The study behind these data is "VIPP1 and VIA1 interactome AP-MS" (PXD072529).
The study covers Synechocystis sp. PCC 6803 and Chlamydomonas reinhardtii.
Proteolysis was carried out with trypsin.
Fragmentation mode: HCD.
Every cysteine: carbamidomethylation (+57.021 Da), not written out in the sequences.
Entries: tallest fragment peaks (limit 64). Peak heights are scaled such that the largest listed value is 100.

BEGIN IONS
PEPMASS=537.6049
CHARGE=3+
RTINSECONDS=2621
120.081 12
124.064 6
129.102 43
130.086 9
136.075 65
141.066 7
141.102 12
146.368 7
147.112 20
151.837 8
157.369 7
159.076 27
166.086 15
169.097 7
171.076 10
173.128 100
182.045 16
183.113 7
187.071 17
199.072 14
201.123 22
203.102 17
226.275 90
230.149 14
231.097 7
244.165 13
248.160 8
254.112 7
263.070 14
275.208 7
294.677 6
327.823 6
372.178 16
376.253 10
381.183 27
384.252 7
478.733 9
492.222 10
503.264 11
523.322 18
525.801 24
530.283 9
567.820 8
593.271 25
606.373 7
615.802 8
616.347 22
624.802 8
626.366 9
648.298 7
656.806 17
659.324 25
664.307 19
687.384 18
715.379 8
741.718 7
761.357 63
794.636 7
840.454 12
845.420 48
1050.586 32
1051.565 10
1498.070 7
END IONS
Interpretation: M[+15.9949]KLNIAYPATGCQK
Estimated confidence: 99%
Runners-up: none
Elemental formula: C69H115N19O21S2
Monoisotopic mass: 1609.7956 Da
Error: -1.7 ppm
Organism: Chlamydomonas reinhardtii
Neutral mass: 1609.793 Da
Order taken from the database: M1-N4, G11-Q13
Explained peaks: 129.102: y1-H2O+, 130.086: y1-NH3+, 136.075: imm Y, 147.112: y1+, 372.178: y7-H2O++, 381.183: y7++, 492.222: y4+, 503.264: b4+, 593.271: y5+, 616.347: b5+, 664.307: y6+, 687.384: b6+, 761.357: y7+